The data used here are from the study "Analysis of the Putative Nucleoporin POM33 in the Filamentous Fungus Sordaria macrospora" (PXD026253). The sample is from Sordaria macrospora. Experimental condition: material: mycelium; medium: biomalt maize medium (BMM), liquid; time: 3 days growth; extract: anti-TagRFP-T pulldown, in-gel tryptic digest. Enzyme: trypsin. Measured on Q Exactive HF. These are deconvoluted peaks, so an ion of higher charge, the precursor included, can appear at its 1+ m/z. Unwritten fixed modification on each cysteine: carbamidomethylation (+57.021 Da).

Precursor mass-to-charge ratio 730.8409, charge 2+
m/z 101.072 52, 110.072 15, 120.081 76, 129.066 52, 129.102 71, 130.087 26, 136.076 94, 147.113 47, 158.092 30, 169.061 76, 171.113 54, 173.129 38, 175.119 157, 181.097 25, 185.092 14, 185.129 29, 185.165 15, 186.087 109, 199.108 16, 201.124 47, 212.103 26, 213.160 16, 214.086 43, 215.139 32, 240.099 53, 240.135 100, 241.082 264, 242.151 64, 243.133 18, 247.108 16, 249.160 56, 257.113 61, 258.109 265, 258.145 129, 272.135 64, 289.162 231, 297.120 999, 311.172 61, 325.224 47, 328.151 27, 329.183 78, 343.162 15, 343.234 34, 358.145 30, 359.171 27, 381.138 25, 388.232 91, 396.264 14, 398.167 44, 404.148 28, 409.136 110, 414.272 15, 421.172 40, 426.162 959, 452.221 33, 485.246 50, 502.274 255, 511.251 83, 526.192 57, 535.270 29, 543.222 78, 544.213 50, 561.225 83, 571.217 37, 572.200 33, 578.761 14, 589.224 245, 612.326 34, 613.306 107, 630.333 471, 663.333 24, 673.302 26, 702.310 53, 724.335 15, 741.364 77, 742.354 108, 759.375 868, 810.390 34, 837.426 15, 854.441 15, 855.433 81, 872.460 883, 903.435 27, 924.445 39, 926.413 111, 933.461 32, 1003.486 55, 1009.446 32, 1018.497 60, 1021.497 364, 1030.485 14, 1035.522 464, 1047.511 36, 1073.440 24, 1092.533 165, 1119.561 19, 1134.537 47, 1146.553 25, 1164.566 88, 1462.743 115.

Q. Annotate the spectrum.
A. 101.072 -> imm. Q, 136.076 -> imm. Y, 158.092 -> y1-NH3, 169.061 -> b2, 175.119 -> y1, 186.087 -> int(GQ), 215.139 -> int(LE-CO), 240.099 -> int(QE-H2O), 243.133 -> int(LE), 258.109 -> int(QE), 272.135 -> y2-NH3, 289.162 -> y2, 297.120 -> b3, 388.232 -> y3, 398.167 -> a4, 409.136 -> b4-NH3, 421.172 -> int(QEY), 426.162 -> b4, 485.246 -> y4-NH3, 502.274 -> y4, 571.217 -> b5-H2O, 572.200 -> b5-NH3, 589.224 -> b5, 613.306 -> y5-NH3, 630.333 -> y5, 702.310 -> b6, 741.364 -> y6-H2O, 742.354 -> y6-NH3, 759.375 -> y6, 854.441 -> y7-H2O, 855.433 -> y7-NH3, 872.460 -> y7, 1018.497 -> y8-NH3, 1035.522 -> y8, 1146.553 -> y9-H2O, 1164.566 -> y9

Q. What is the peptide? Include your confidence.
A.
* [Gln->pyro-Glu]-QGQEYLEQNVNR (99%)